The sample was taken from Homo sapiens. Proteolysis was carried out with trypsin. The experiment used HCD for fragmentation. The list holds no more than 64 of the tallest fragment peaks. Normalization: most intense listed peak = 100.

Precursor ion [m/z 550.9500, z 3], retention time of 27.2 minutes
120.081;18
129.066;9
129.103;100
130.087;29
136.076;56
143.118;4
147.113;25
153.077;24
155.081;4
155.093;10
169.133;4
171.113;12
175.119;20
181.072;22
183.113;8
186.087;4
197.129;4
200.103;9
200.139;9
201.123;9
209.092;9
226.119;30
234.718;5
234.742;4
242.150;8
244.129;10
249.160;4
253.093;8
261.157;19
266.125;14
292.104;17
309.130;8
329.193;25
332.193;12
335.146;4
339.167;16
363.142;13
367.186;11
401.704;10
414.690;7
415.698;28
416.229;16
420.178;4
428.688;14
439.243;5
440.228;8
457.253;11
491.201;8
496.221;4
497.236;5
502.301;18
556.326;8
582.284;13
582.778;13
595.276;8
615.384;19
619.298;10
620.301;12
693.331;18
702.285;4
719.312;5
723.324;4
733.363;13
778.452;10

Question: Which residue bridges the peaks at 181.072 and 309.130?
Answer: The peaks are 128.058 apart, matching glutamine (Q) with residue mass 128.059.

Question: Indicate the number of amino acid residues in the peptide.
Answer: 14 amino acid residues.

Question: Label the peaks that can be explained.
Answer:
| m/z | ion |
|---|---|
| 147.11 | y1 +K |
| 261.16 | y2 +N |
| 332.19 | y3 +A |
| 502.30 | y5 +GL |
| 615.38 | y6 +L |
| 778.45 | y7 +Y |
| 181.07 | b1 +[Carbamyl]-H |
| 309.13 | b2 +Q |
| 129.10 | y1-H2O |
| 130.09 | y1-NH3 |
| 244.13 | y2-NH3 |
| 292.10 | b2-NH3 |
| 363.14 | b3-NH3 |
| 491.20 | b4-NH3 |
| 719.31 | b6-NH3 |
| 428.69 | b7-NH3++ |
| 595.28 | b10-NH3++ |
| 153.08 | a1 |
| 242.15 | int GLA |
| 136.08 | Imm-Y |

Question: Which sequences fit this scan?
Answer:
1) [Carbamyl]-HQAQIDHYLGLANK (prob. 0.99)

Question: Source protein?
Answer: Reticulon-4 (RTN4, Q9NQC3), residues 1158 to 1171.

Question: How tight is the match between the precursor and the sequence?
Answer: +0.5 ppm, based on a calculated m/z of 550.9497.

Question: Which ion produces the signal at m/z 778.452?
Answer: m/z 778.452 is assigned as y7, that is, the last 7 residues (YLGLANK), charge 1+.